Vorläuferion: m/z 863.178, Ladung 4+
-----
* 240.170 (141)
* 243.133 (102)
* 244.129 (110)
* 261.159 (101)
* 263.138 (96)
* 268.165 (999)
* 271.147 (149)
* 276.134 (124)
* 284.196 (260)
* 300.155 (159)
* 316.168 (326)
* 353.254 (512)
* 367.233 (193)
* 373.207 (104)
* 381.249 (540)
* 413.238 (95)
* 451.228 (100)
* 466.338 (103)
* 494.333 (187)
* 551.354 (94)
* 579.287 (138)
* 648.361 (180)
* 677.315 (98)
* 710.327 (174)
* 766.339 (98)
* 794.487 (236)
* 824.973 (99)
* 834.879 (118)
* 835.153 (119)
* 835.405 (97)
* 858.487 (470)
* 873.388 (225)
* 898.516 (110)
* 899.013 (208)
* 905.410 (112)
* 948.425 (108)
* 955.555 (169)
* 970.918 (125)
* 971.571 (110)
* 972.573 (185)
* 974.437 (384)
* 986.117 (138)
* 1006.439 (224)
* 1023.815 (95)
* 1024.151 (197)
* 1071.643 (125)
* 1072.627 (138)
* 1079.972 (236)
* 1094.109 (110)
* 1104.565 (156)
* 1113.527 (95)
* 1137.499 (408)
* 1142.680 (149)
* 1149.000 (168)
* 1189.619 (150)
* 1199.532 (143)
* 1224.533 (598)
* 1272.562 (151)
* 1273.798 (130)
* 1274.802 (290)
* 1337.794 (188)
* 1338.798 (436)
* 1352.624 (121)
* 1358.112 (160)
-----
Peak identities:
- y3 +FER, 451.228
- y4 +Q, 579.287
- y5 +M, 710.327
- y6 +Y, 873.388
- y7 +T, 974.437
- y8 +Y, 1137.499
- y9 +S, 1224.533
- y10 +K, 1352.624
- y16++, 970.918
- y17++ +A, 1006.439
- y18++ +F, 1079.972
- y21++ +FTH, 1272.562
- y23+++ +GL, 905.410
- y24+++ +E, 948.425
- y25+++ +I, 986.117
- y26+++ +I, 1023.815
- b3 +LPG, 268.165
- b4 +I, 381.249
- b5 +I, 494.333
- b21-H2O++, 1104.565
- a3, 240.170
- a4, 353.254
- a5, 466.338
- int(IE), 243.133
- int(DK), 244.129
- int(LF), 261.159
- int(QF), 276.134
- int(GII), 284.196
- int(IEG), 300.155
- int(IIEG), 413.238
- y26+++ 13C, 1024.151
Hits:
1. LPGIIIEGLFTHFASADEADKSYTYMQFER (99%)
Molecular formula: C158H233N37O48S | Calculated monoisotopic mass: 3448.6649 Da | Bond coverage: 17 of 29 | Observed mass: 3448.683 Da | Order taken from the database: L1-G3, G8-L9, F10-H12, S15-D20, F28-R30

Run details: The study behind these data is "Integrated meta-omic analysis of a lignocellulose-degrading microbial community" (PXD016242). Experimental condition: organism: SEM1b microbial consortium (Ruminiclostridium thermocellum, Coprothermobacter proteolyticus, Methanothermobacter thermautotrophicus and others); material: cells from culture; medium: spruce cellulose medium; time: 18 h. Digestion: trypsin. These are HCD spectra acquired on Q Exactive.